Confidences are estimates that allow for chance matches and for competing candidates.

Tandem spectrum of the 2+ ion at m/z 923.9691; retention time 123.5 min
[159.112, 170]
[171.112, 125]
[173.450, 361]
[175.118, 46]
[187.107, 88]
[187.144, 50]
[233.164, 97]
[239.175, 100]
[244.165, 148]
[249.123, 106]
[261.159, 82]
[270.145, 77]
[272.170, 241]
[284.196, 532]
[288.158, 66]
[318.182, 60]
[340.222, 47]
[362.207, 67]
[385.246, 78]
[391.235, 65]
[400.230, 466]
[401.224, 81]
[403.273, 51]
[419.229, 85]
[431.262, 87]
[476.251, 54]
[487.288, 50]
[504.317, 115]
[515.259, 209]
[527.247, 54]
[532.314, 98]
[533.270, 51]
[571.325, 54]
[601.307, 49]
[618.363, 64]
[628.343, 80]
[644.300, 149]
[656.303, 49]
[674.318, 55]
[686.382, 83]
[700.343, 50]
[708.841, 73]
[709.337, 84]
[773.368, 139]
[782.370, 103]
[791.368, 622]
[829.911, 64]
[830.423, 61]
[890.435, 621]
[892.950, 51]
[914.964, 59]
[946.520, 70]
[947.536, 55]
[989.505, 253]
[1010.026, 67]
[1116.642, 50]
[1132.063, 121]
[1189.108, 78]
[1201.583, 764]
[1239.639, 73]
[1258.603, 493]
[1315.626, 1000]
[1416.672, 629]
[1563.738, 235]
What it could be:
  GIIFTGGPDVVFEDGAPR, very high
Elemental formula: C84H127N21O26; Precursor error: -1.3 ppm; Bond coverage: 14 of 17
Ion assignments:
[159.112, 170] = none
[171.112, 125] = b2
[173.450, 361] = none
[175.118, 46] = y1
[187.107, 88] = none
[187.144, 50] = none
[233.164, 97] = int. IF-28
[239.175, 100] = none
[244.165, 148] = none
[249.123, 106] = int. FT
[261.159, 82] = int. IF
[270.145, 77] = none
[272.170, 241] = y2
[284.196, 532] = b3
[288.158, 66] = none
[318.182, 60] = none
[340.222, 47] = none
[362.207, 67] = int. IFT
[385.246, 78] = none
[391.235, 65] = none
[400.230, 466] = y4
[401.224, 81] = none
[403.273, 51] = a4
[419.229, 85] = int. IFTG
[431.262, 87] = b4
[476.251, 54] = none
[487.288, 50] = none
[504.317, 115] = a5
[515.259, 209] = y5
[527.247, 54] = none
[532.314, 98] = b5
[533.270, 51] = none
[571.325, 54] = b6-18
[601.307, 49] = none
[618.363, 64] = none
[628.343, 80] = b7-18
[644.300, 149] = y6
[656.303, 49] = none
[674.318, 55] = none
[686.382, 83] = none
[700.343, 50] = none
[708.841, 73] = y14^2
[709.337, 84] = y14^2 13C
[773.368, 139] = none
[782.370, 103] = y15^2
[791.368, 622] = y7
[829.911, 64] = y16-18^2
[830.423, 61] = none
[890.435, 621] = y8
[892.950, 51] = none
[914.964, 59] = precursor-18^2
[946.520, 70] = none
[947.536, 55] = none
[989.505, 253] = y9
[1010.026, 67] = none
[1116.642, 50] = none
[1132.063, 121] = none
[1189.108, 78] = none
[1201.583, 764] = y11
[1239.639, 73] = none
[1258.603, 493] = y12
[1315.626, 1000] = y13
[1416.672, 629] = y14
[1563.738, 235] = y15

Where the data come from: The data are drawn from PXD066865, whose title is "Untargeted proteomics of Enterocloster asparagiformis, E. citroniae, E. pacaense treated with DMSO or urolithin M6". Anaerobic cultures treated 4 h with 50 µM urolithin M6 or DMSO; cells pelleted, PBS-washed, sonicated in Tris/NaCl lysis buffer with protease inhibitors; soluble proteins analysed by untargeted LC-MS/MS on an Orbitrap Fusion. The sample: material: cell lysate; treatment: vehicle (DMSO); time: 4 h. The peptides result from digestion with trypsin. The instrument in this experiment was Orbitrap Fusion.